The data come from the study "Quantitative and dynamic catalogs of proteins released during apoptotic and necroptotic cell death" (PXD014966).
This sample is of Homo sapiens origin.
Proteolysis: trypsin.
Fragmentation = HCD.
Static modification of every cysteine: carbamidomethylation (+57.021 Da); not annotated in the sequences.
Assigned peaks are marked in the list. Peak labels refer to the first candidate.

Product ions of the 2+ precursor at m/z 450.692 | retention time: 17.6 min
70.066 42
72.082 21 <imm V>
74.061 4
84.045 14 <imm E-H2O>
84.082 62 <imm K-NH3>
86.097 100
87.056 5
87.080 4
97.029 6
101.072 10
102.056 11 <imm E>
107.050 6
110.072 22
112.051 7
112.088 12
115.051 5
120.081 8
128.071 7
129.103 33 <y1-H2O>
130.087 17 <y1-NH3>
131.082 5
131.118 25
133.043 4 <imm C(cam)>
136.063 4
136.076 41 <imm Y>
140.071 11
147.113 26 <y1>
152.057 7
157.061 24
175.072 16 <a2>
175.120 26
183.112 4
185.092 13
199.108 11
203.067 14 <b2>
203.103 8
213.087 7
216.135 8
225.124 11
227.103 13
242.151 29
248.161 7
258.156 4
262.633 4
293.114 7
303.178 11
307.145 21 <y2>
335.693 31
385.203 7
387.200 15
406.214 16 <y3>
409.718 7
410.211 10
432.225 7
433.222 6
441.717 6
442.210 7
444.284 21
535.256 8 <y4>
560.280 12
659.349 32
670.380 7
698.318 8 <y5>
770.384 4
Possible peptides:
* SDYEVCK (85%)
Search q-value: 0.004